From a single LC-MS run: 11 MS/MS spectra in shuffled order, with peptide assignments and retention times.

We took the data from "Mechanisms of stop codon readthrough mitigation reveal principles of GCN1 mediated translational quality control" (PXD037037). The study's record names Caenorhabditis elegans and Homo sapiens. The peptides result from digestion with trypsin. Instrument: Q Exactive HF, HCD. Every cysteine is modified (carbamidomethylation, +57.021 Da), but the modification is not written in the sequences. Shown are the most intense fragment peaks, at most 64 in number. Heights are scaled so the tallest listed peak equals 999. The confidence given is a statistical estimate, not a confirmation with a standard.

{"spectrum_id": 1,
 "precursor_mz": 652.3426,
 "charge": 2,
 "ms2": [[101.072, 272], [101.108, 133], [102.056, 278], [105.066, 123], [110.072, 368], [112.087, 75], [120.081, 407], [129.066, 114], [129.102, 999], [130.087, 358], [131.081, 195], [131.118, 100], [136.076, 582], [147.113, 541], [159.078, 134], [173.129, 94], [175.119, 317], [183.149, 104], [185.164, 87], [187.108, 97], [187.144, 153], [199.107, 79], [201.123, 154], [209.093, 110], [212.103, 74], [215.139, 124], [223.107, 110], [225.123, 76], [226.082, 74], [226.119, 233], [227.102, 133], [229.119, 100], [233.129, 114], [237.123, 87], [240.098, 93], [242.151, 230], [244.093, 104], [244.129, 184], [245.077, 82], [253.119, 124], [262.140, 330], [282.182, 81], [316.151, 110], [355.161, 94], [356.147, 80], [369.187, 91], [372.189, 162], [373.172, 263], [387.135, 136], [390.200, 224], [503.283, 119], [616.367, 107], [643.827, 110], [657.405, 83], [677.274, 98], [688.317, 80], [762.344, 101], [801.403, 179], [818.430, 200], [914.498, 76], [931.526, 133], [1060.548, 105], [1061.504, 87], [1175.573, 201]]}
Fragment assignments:
- 147.113: y1 +K
- 262.140: y2 +D
- 390.200: y3 +Q
- 503.283: y4 +I
- 616.367: y5 +L
- 818.430: y7 +SD
- 931.526: y8 +L
- 1060.548: y9 +E
- 1175.573: y10 +D
- 244.129: b2 +KD
- 373.172: b3 +E
- 688.317: b6 +LSD
- 801.403: b7 +L
- 914.498: b8 +I
- 129.102: y1-H2O
- 130.087: y1-NH3
- 372.189: y3-H2O
- 226.119: b2-H2O
- 227.102: b2-NH3
- 355.161: b3-H2O
- 356.147: b3-NH3
- 101.108: a1
- 643.827: precursor-NH3^2+
- 316.151: internal-LSD
- 101.072: imm(Q)
- 102.056: imm(E)
Best match: KDELSDLIQDK, probability 0.99
RT (min): 86.3

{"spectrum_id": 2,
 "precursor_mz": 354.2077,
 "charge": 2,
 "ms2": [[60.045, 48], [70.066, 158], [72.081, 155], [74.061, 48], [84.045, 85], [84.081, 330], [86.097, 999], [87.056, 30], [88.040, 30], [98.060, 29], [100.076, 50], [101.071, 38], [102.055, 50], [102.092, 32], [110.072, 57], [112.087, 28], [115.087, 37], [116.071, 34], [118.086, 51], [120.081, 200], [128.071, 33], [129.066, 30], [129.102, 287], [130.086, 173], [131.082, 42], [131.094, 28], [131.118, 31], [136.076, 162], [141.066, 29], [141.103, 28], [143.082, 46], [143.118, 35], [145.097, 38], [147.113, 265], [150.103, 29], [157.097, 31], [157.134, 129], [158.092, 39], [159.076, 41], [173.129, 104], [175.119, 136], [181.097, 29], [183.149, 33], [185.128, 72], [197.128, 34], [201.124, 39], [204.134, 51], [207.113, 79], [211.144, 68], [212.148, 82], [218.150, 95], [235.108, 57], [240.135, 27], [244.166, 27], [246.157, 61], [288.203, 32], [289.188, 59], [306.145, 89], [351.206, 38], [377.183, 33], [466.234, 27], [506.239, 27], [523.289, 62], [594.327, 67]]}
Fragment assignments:
- 147.113: y1 +K
- 218.150: y2 +A
- 289.188: y3 +A
- 523.289: y5 +AY
- 594.327: y6 +A
- 185.128: b2 +LA
- 129.102: y1-H2O
- 130.086: y1-NH3
- 201.124: y2-NH3
- 157.134: a2
- 306.145: internal-AAY
- 377.183: internal-AAYA
- 84.081: imm(K-NH3)
- 86.097: imm(L/I)
- 136.076: imm(Y)
Best match: LAAYAAK, probability 0.98
RT (min): 23.4

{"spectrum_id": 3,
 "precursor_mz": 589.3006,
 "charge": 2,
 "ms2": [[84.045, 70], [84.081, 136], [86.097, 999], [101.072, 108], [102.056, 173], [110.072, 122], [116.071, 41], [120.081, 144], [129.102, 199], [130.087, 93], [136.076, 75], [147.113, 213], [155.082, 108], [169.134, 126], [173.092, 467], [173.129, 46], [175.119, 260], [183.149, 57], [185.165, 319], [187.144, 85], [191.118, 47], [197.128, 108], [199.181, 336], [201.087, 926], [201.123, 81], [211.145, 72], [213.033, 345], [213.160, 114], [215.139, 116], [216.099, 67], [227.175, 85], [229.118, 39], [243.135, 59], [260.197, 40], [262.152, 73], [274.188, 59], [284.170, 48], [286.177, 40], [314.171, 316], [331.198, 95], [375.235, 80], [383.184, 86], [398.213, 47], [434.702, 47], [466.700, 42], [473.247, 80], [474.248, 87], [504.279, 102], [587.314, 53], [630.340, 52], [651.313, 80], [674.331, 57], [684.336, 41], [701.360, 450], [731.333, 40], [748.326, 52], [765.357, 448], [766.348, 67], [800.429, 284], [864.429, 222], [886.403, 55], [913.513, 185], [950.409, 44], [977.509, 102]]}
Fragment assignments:
- 175.119: y1 +R
- 274.188: y2 +V
- 375.235: y3 +T
- 504.279: y4 +E
- 651.313: y5 +M[Oxidation]
- 765.357: y6 +N
- 383.184: y6^2+
- 864.429: y7 +V
- 977.509: y8 +L
- 201.087: b2 +AE
- 314.171: b3 +L
- 587.314: y5-CH4SO
- 701.360: y6-CH4SO
- 748.326: y6-NH3
- 800.429: y7-CH4SO
- 913.513: y8-CH4SO
- 886.403: b8-H2O
- 173.092: a2
- 286.177: a3
- 173.129: internal-TV-CO
- 185.165: internal-LV-CO
- 201.123: internal-TV
- 213.160: internal-LV
- 215.139: internal-EL-CO
- 243.135: internal-EL
- 84.045: imm(E-H2O)
- 86.097: imm(L/I)
- 102.056: imm(E)
Best match: AELVNM[Oxidation]ETVR, probability 0.99
RT (min): 49.3

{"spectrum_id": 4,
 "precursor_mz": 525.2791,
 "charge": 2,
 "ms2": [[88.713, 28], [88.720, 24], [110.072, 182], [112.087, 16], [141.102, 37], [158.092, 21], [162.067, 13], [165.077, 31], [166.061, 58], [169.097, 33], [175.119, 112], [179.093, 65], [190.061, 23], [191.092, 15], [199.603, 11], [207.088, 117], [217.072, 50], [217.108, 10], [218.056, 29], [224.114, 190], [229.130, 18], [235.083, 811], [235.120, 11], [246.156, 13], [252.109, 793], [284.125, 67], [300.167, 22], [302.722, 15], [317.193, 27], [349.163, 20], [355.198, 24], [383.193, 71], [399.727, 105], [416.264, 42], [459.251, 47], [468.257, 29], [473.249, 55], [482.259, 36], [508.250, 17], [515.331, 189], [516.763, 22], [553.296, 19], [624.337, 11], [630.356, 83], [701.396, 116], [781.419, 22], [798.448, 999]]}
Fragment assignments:
- 175.119: y1 +R
- 246.156: y2 +A
- 317.193: y3 +A
- 416.264: y4 +V
- 515.331: y5 +V
- 630.356: y6 +D
- 701.396: y7 +A
- 798.448: y8 +P
- 399.727: y8^2+
- 468.257: y9^2+ +H
- 252.109: b2 +NH
- 349.163: b3 +P
- 158.092: y1-NH3
- 229.130: y2-NH3
- 300.167: y3-NH3
- 781.419: y8-NH3
- 459.251: y9-H2O^2+
- 235.083: b2-NH3
- 224.114: a2
- 516.763: precursor-NH3^2+
- 141.102: internal-PA-CO
- 169.097: internal-PA
- 235.120: internal-HP
- 284.125: internal-PAD
- 383.193: internal-PADV
- 482.259: internal-PADVV
- 553.296: internal-PADVVA
- 110.072: imm(H)
- 112.087: imm(R-NH3)
Best match: NHPADVVAAR, probability 0.99
RT (min): 23.2

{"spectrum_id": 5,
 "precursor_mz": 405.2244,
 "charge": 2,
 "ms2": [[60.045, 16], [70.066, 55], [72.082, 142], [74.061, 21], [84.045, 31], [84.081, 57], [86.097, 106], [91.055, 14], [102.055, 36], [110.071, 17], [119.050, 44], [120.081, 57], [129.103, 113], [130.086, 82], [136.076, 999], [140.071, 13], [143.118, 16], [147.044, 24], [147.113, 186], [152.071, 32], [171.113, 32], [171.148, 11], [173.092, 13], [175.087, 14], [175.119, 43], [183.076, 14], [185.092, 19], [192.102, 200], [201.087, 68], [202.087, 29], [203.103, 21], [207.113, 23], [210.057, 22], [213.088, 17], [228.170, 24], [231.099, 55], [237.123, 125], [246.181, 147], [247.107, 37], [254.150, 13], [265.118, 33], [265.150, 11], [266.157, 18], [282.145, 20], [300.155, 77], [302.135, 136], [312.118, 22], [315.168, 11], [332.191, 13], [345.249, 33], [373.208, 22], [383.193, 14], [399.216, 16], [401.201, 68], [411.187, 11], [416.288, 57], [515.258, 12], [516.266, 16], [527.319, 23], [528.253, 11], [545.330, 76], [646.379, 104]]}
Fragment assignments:
- 147.113: y1 +K
- 246.181: y2 +V
- 345.249: y3 +V
- 416.288: y4 +A
- 545.330: y5 +E
- 646.379: y6 +T
- 265.118: b2 +YT
- 129.103: y1-H2O
- 130.086: y1-NH3
- 228.170: y2-H2O
- 527.319: y5-H2O
- 247.107: b2-H2O
- 237.123: a2
- 143.118: internal-AV-CO
- 171.113: internal-AV
- 173.092: internal-EA-CO
- 183.076: internal-EA-H2O
- 201.087: internal-EA
- 203.103: internal-TE-CO
- 213.088: internal-TE-H2O
- 231.099: internal-TE
- 282.145: internal-EAV-H2O
- 300.155: internal-EAV
- 302.135: internal-TEA
- 401.201: internal-TEAV
- 72.082: imm(V)
- 74.061: imm(T)
- 84.045: imm(E-H2O)
- 84.081: imm(K-NH3)
- 102.055: imm(E)
- 136.076: imm(Y)
Best match: YTEAVVK, probability 0.99
RT (min): 29.6

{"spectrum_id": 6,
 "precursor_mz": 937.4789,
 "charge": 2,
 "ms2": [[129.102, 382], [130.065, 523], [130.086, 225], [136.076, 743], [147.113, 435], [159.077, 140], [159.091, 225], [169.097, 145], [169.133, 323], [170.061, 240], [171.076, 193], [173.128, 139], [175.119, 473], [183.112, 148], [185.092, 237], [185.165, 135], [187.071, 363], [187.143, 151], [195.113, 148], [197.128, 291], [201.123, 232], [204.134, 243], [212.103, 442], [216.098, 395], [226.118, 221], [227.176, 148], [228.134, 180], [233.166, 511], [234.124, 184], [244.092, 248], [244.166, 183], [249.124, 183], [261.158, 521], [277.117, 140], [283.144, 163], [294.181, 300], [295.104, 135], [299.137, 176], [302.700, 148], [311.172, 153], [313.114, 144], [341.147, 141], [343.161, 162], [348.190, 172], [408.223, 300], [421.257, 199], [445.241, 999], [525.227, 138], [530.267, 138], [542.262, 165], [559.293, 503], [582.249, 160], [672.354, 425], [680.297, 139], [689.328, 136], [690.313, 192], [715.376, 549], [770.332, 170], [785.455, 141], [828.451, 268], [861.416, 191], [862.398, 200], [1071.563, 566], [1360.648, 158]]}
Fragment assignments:
- 147.113: y1 +K
- 348.190: y3 +SN
- 445.241: y4 +P
- 559.293: y5 +N
- 715.376: y7 +GV
- 828.451: y8 +I
- 1071.563: y10 +GW
- 261.158: b2 +IF
- 690.313: b6
- 129.102: y1-H2O
- 130.086: y1-NH3
- 542.262: y5-NH3
- 233.166: a2
- 299.137: internal-NPS
- 311.172: internal-VNP
- 159.091: imm(W)
Best match: IFEGENIGWIGVNPSNK, probability 0.99
RT (min): 136.5

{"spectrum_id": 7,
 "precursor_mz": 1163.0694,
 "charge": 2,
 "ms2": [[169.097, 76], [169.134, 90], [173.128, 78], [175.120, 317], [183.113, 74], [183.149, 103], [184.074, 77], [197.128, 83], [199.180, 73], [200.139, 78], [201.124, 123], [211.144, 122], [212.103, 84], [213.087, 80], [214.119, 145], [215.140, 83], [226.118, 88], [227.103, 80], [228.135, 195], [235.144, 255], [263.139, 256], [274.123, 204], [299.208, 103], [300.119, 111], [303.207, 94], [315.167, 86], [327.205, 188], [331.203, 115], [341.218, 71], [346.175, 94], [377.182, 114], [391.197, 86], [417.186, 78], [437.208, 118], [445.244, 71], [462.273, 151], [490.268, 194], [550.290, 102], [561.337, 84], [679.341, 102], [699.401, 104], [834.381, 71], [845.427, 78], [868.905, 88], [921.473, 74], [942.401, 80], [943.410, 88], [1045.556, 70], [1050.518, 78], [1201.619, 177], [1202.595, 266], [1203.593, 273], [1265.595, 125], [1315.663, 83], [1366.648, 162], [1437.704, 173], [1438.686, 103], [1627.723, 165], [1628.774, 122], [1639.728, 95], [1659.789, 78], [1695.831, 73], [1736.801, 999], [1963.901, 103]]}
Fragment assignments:
- 175.120: y1 +R
- 437.208: y3 +FD
- 550.290: y4 +I
- 679.341: y5 +E
- 921.473: y7 +LE
- 1050.518: y8 +E
- 1265.595: y10 +SQ
- 1366.648: y11 +T
- 1437.704: y12 +A
- 1639.728: y14 +SD
- 1736.801: y15 +P
- 868.905: y15^2+
- 1963.901: y18 +GGL
- 263.139: b2 +VY
- 1628.774: b16-H2O
- 235.144: a2
- 214.119: internal-VGG
- 228.135: internal-GGL
- 300.119: internal-PSD
- 327.205: internal-VGGL
- 377.182: internal-YVGG
Best match: VYVGGLPSDATSQELEEIFDR, probability 0.99
RT (min): 142.5

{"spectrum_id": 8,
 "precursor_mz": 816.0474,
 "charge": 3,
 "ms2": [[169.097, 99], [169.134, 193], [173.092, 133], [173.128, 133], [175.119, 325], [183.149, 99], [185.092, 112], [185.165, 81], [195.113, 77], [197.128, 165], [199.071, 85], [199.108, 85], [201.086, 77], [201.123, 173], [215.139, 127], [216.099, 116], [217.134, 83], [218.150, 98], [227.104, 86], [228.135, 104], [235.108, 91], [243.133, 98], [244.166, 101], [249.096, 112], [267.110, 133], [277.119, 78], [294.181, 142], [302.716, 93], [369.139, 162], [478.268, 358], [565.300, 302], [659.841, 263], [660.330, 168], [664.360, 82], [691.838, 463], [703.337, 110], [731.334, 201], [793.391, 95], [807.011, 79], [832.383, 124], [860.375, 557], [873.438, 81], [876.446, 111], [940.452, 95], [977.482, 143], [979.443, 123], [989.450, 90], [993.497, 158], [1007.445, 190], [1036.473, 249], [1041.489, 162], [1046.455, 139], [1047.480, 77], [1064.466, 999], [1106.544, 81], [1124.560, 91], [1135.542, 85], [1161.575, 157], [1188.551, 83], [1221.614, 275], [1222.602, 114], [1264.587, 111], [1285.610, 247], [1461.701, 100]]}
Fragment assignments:
- 294.181: y2 +FK
- 478.268: y4 +PS
- 565.300: y5 +S
- 664.360: y6 +V
- 940.452: y8 +M[Oxidation]E
- 1041.489: y9 +T
- 1188.551: y10 +F
- 1285.610: y11 +P
- 691.838: y12^2+ +P
- 173.092: b2 +AT
- 731.334: b7
- 860.375: b8 +E
- 1007.445: b9 +F
- 1064.466: b10 +G
- 876.446: y8-CH4SO
- 1124.560: y10-CH4SO
- 1221.614: y11-CH4SO
- 659.841: y12-CH4SO^2+
- 1046.455: b10-H2O
- 703.337: a7
- 832.383: a8
- 979.443: a9
- 1036.473: a10
- 185.092: internal-SP
- 195.113: internal-PP
- 201.086: internal-AE
- 235.108: internal-SF
- 277.119: internal-EF
Best match: ATDRDTAEFGPPFTM[Oxidation]EVSPSFK, probability 0.99
RT (min): 123.1

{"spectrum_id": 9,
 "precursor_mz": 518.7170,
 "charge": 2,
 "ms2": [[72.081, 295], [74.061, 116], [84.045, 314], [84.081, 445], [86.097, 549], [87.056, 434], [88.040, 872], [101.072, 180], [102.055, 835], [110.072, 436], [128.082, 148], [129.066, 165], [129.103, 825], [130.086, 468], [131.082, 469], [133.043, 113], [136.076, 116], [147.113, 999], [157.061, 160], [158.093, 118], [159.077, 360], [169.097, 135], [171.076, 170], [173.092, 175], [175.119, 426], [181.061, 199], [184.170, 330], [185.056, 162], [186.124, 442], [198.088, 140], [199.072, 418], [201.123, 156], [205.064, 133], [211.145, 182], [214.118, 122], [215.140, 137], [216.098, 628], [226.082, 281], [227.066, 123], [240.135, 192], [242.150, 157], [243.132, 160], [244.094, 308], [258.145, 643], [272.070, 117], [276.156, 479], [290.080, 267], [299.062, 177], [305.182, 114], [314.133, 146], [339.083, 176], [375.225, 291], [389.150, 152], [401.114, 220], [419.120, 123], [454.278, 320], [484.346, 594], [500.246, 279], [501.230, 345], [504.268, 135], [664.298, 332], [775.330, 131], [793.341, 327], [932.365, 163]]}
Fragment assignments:
- 147.113: y1 +K
- 276.156: y2 +E
- 375.225: y3 +V
- 504.268: y4 +E
- 664.298: y5 +C
- 793.341: y6 +E
- 244.094: b2 +NE
- 129.103: y1-H2O
- 130.086: y1-NH3
- 258.145: y2-H2O
- 775.330: y6-H2O
- 226.082: b2-H2O
- 227.066: b2-NH3
- 87.056: a1
- 216.098: a2
- 389.150: internal-CEV
- 72.081: imm(V)
- 84.045: imm(E-H2O)
- 84.081: imm(K-NH3)
- 102.055: imm(E)
- 133.043: imm(C(cam))
Best match: NEECEVEK, probability 0.99
RT (min): 14.1

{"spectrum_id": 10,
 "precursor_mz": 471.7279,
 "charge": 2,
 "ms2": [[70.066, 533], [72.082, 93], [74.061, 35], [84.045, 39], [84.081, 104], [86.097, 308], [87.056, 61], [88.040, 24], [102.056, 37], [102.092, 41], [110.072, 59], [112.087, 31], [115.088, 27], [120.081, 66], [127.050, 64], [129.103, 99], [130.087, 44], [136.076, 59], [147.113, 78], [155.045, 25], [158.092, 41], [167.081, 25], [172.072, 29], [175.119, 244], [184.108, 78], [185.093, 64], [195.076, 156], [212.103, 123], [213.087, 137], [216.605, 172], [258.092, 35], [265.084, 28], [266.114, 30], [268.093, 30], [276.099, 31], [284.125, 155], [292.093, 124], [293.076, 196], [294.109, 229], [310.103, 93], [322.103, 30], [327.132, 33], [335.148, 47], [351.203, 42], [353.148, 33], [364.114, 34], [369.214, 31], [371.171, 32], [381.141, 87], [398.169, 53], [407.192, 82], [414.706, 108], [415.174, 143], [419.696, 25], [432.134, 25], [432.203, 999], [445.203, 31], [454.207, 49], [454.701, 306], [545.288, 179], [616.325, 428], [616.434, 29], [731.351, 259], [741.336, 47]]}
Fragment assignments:
- 175.119: y1 +R
- 335.148: y2 +C
- 432.203: y3 +P
- 545.288: y4 +L
- 616.325: y5 +A
- 731.351: y6 +D
- 414.706: y7^2+ +P
- 212.103: b2 +NP
- 327.132: b3 +D
- 398.169: b4 +A
- 158.092: y1-NH3
- 415.174: y3-NH3
- 195.076: b2-NH3
- 310.103: b3-NH3
- 381.141: b4-NH3
- 87.056: a1
- 184.108: a2
- 185.093: internal-PD-CO
- 213.087: internal-PD
- 258.092: internal-PC
- 284.125: internal-PDA
- 70.066: imm(P)
- 86.097: imm(L/I)
- 88.040: imm(D)
- 112.087: imm(R-NH3)
Best match: NPDALPCR, probability 0.99
RT (min): 35.0

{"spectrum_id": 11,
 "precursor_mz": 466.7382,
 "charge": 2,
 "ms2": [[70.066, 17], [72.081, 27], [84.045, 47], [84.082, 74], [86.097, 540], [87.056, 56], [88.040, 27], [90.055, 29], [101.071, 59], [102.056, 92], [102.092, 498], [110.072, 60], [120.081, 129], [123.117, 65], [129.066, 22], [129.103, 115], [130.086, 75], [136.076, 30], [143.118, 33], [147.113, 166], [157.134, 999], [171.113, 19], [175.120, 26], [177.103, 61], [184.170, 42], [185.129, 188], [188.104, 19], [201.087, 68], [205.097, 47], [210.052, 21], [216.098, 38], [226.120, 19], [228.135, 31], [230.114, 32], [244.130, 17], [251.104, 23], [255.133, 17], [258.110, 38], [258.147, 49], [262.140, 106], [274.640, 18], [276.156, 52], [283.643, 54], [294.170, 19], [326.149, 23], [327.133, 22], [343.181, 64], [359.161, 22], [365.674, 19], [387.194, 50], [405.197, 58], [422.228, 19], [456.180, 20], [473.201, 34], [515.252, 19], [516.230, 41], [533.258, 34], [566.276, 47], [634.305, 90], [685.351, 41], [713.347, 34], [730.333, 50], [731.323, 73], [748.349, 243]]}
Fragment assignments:
- 147.113: y1 +K
- 276.156: y2 +E
- 405.197: y3 +E
- 533.258: y4 +Q
- 634.305: y5 +T
- 748.349: y6 +N
- 185.129: b2 +AI
- 129.103: y1-H2O
- 130.086: y1-NH3
- 258.147: y2-H2O
- 515.252: y4-H2O
- 516.230: y4-NH3
- 730.333: y6-H2O
- 731.323: y6-NH3
- 365.674: y6-H2O^2+
- 157.134: a2
- 188.104: internal-NT-CO
- 216.098: internal-NT
- 228.135: internal-IN
- 230.114: internal-TQ
- 258.110: internal-QE
- 473.201: internal-NTQE
- 84.045: imm(E-H2O)
- 84.082: imm(K-NH3)
- 86.097: imm(L/I)
- 87.056: imm(N)
- 101.071: imm(Q)
- 102.056: imm(E)
Best match: AINTQEEK, probability 0.99
RT (min): 12.5